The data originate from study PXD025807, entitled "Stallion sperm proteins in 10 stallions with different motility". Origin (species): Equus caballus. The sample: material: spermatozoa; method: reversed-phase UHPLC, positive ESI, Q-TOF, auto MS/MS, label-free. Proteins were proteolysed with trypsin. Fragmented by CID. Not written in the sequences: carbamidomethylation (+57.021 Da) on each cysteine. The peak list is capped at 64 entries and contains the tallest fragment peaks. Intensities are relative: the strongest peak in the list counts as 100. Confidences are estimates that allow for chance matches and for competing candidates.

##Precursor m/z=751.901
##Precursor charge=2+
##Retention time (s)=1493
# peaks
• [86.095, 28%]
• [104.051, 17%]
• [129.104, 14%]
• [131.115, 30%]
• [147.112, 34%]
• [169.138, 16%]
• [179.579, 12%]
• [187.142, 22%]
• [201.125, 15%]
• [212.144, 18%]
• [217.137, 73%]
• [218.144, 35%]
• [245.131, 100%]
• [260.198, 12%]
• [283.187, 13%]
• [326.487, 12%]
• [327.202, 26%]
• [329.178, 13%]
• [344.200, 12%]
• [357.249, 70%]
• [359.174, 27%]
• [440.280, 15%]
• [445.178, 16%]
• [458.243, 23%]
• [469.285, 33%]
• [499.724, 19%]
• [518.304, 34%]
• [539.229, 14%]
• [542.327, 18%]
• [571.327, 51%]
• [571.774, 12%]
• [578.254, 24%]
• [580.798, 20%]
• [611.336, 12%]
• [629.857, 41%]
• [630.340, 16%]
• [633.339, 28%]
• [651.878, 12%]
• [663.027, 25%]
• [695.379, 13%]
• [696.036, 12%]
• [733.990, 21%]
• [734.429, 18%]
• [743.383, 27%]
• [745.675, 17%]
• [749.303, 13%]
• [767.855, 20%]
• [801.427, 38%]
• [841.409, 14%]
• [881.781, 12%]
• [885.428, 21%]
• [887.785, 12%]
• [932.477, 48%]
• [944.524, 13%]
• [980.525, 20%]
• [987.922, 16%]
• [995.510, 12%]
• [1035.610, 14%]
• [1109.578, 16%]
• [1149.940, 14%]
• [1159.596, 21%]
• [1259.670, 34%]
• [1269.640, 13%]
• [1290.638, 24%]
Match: MIVNIMCVGQPLK
Est. probability: 0.99
PTMs: only the fixed ones
Intensity explained: 43%
Bonds covered: 9 of 12
Protein's organism: Equus caballus
Observed mass: 1501.787 Da
Stretches of unproven order: M1-I2, C7-V8, G9-Q10
Peak identities: 86.095 immonium L/I, 104.051 immonium M, 129.104 y1-H2O, 147.112 y1, 217.137 a2, 245.131 b2, 260.198 y2, 327.202 internal IVN, 344.200 b3, 357.249 y3, 359.174 internal NIM, 458.243 b4, 542.327 y5, 571.327 b5, 743.383 precursor-NH3++, 801.427 y7, 932.477 y8, 1159.596 y10